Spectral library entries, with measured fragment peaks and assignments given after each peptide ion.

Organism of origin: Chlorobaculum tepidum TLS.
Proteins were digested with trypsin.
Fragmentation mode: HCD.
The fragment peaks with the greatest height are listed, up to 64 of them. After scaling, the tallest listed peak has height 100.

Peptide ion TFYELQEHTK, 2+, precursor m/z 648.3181
187.108	9	?
201.087	3	?
221.128	100	a(2)
239.114	4	int HT
248.161	8	y(2)
249.123	27	b(2)
260.197	16	?
265.118	9	int YE-CO
267.108	3	int EH
283.144	6	?
293.113	15	int YE
304.161	6	?
331.235	7	?
367.209	6	y(3)-H2O
385.219	10	y(3)
394.179	4	b(3)-H2O
412.188	4	b(3)
479.188	3	?
482.706	3	?
483.257	4	?
496.251	4	y(4)-H2O
508.251	3	int LQEH
514.261	7	y(4)
518.728	3	?
524.260	6	y(8)²⁺
569.342	7	?
590.305	7	?
597.794	3	y(9)²⁺
601.258	8	?
604.269	3	?
609.297	5	?
616.365	3	?
624.309	3	y(5)-H2O
625.294	4	y(5)-NH3
635.279	3	?
639.306	5	parent-H2O²⁺
642.321	12	y(5)
694.373	3	?
736.327	3	?
737.395	6	y(6)-H2O
738.340	4	?
755.333	3	?
755.405	30	y(6)
764.320	9	?
771.434	3	?
772.364	4	?
800.356	5	?
807.362	4	?
835.358	20	?
866.435	8	y(7)-H2O
884.446	27	y(7)
901.406	4	?
920.411	4	?
936.404	10	?
964.400	53	?
1007.441	15	?
1011.494	3	?
1029.500	9	y(8)-H2O
1035.438	48	?
1047.510	51	y(8)
1047.632	3	?
1120.525	19	?
1148.523	19	?
1194.575	3	y(9)
Assignment confidence: very strong